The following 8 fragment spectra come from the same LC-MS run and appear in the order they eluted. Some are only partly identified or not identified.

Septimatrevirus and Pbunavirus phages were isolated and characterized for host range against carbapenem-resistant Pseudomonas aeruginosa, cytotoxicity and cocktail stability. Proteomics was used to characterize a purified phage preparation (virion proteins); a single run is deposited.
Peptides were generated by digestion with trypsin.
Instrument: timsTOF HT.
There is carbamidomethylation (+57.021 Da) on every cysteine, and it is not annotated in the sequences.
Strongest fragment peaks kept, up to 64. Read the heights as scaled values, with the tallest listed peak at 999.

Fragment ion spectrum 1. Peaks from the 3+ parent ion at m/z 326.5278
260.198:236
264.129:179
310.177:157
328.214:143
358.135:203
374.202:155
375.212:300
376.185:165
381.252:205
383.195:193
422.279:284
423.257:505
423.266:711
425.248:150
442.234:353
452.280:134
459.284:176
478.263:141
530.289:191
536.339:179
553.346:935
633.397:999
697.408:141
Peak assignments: y2 260.198; y3 423.257; y4 536.339; y5 633.397; y6++ 381.252; b4 442.234
Rank 1: SEKPLYLK
Certainty: confident, 99%
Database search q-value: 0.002

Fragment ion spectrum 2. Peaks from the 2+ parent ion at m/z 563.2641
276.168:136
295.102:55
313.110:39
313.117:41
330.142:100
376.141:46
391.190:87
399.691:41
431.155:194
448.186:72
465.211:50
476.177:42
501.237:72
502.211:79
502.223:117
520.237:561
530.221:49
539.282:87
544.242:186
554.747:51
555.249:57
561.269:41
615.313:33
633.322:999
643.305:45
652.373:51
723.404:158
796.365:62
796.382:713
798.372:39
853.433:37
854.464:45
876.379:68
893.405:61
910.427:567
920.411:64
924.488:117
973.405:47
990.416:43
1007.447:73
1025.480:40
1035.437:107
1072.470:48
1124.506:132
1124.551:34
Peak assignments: y2 276.168; y3 391.190; y4 520.237; y5 633.322; y6 796.382; y7 910.427; b3 330.142; y4-H2O 502.223; y5-H2O 615.313; y7-NH3 893.405; y8-NH3 1007.447; b3-NH3 313.117; b4-NH3 476.177; prec-NH3++ 554.747; prec-NH3++ 13C 555.249
Rank 1: TNNYLEDTR
Certainty: possible, 50%
Competing matches: TNNYIEDTR, possible, 50%
Leucine and isoleucine cannot be told apart here.

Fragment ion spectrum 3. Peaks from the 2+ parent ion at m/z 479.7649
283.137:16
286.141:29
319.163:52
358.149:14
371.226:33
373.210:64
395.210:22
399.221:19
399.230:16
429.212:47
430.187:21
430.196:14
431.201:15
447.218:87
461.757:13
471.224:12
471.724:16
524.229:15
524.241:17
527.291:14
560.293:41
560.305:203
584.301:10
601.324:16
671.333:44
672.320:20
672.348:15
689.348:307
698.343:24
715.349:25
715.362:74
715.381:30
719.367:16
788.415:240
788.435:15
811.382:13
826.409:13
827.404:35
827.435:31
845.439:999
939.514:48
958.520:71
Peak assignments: y3 319.163; y4 447.218; y5 560.305; y6 689.348; y7 788.415; y8 845.439; b4 399.221; y4-H2O 429.212; y4-NH3 430.196; y6-H2O 671.333; y6-NH3 672.320; y8-H2O 827.435; prec 958.520; internal GVE 286.141
Rank 1: IGVEIQGDK
Certainty: confident, 99%
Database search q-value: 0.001

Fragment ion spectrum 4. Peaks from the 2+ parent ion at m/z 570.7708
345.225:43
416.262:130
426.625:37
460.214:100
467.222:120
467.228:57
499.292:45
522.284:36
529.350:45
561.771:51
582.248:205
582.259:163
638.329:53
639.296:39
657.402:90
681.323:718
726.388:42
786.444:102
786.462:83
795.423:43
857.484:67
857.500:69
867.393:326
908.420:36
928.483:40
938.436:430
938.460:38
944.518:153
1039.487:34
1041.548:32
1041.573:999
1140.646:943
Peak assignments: y3 467.222; y4 582.248; y5 681.323; y6 867.393; y7 938.436; y8 1039.487; b4 460.214; prec-H2O++ 561.771
Rank 1: TTAWVDYER
Certainty: confident, 99%
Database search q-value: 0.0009
Looks chimeric with: VPSAEQIAAVR, 2+, precursor 570.82. Ions: y3 345.225; y4 416.262; y6 657.402; y7 786.444; y8 857.484

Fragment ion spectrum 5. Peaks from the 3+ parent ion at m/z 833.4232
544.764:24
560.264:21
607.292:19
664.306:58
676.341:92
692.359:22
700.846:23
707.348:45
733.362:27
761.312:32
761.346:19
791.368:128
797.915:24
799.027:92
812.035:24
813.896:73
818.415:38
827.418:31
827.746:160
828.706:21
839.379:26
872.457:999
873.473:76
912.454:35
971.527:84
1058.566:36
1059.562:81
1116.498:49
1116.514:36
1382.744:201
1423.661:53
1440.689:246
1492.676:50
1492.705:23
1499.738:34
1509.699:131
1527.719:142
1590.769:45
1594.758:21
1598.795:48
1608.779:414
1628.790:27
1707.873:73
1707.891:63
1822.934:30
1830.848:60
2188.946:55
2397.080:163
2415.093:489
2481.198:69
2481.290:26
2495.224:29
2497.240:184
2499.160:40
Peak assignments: y8 872.457; y9 971.527; y10 1058.566; y13 1382.744; y16 1707.873; b6 676.341; b7 791.368; b10 1116.514; b11++ 607.292; b12++ 664.306; b13 1440.689; b14 1527.719; b15++ 813.896; b17 1822.934; b13-NH3 1423.661; b14-H2O 1509.699; b15-H2O 1608.779; prec-H2O+++ 827.418; prec-NH3+++ 827.746
Rank 1: RDFSVADPNNPNLSVPVGQQTSR
Certainty: probable, 90%
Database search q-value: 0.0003

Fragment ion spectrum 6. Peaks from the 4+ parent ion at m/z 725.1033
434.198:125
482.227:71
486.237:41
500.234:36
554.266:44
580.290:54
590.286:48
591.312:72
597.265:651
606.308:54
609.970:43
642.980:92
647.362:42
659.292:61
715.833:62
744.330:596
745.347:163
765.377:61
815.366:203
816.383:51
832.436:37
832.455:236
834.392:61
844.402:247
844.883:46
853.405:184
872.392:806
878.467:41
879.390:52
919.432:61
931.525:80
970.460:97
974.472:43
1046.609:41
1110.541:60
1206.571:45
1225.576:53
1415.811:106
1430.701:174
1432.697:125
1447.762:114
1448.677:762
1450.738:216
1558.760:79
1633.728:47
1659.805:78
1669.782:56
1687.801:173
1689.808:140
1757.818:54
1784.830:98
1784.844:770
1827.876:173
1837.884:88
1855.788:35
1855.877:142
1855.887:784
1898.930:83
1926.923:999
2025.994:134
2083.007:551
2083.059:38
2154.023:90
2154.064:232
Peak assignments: y4 434.198; y5 597.265; y6 744.330; y8 872.392; y9++ 486.237; y22++ 1206.571; b7 815.366; b12 1430.701; b13 1558.760; b14 1687.801; b14++ 844.402; b15 1784.844; b16 1855.887; b17 1926.923; b17+++ 642.980; b18 2025.994; b19 2083.007; b20 2154.064; b14-H2O 1669.782; b16-H2O 1837.884; b16-H2O++ 919.432; a14 1659.805; a17 1898.930; internal LEQE 500.234
Rank 1: LKDEDDVVHHLEQEPAAVGAFYSDGR
Certainty: confident, 99%
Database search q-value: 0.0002

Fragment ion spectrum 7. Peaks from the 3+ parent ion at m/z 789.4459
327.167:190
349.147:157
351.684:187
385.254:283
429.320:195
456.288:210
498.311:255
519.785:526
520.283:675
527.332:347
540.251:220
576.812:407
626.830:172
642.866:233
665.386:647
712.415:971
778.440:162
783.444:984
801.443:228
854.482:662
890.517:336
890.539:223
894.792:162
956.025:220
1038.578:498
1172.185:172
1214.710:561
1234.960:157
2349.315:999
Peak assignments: y3 385.254; y4 456.288; y5 527.332; y7 712.415; y8 783.444; y9 854.482; y11 1038.578; y11++ 519.785; y12++ 576.812; b4 498.311; b8 890.517; b11 1214.710; b19++ 956.025; internal PSAA 327.167; y11++ 13C 520.283
Rank 1: VVIWLHAAPNLNPSAAGQAAPLR
Certainty: probable, 90%
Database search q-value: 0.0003

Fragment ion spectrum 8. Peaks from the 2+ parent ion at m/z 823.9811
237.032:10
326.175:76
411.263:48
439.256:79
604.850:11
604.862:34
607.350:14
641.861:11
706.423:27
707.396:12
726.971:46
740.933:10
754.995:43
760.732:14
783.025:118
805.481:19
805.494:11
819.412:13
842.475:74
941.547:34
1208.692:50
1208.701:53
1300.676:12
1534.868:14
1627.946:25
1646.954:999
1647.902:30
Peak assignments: y7 842.475; y8 941.547; y11 1208.701; y11++ 604.850; b3 326.175; b4 439.256; b6 607.350; b7 706.423; b8 805.481; a4 411.263; prec 1646.954
Rank 1: LPDLPAVVPSQLLER
Certainty: probable, 90%
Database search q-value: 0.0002